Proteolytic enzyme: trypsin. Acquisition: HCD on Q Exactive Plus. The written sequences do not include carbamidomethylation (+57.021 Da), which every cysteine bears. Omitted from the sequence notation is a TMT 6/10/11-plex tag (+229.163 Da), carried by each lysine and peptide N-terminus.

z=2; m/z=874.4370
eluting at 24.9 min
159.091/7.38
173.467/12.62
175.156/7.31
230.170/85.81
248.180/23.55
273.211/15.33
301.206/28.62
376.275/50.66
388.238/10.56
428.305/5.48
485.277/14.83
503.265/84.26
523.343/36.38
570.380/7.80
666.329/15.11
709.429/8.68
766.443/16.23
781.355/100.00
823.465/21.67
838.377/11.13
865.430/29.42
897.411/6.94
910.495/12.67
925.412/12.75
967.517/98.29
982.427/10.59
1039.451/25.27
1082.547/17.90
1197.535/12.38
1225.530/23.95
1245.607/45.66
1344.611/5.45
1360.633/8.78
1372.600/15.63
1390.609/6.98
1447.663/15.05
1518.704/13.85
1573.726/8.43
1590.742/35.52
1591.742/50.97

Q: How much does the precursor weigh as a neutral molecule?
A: Taking the proton mass 1.00728 off the m/z and then multiplying by 2 gives 1746.859 Da.

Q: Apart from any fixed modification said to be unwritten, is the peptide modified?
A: None.

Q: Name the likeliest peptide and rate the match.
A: {"ASDYDGSGGWFK": "99%"}

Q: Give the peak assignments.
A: b5 = 781.355, y7 = 967.517, cleaved tag = 230.170, b3 = 503.265, y1 = 376.275, y9 = 1245.607, y2 = 523.343, p-H2O++ = 865.430, b1 = 301.206, b9 = 1039.451, b10 = 1225.530, y5 = 823.465, y8 = 1082.547, y4 = 766.443, b11 = 1372.600, a1 = 273.211, b4 = 666.329, y11 = 1447.663, b7 = 925.412, y6 = 910.495, a10 = 1197.535, b6 = 838.377, b8 = 982.427, b2 = 388.238, y10 = 1360.633, y3 = 709.429, immonium W = 159.091, a7 = 897.411, a11 = 1344.611

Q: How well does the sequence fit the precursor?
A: Taking 874.4382 as the calculated m/z, the error equals -1.4 ppm.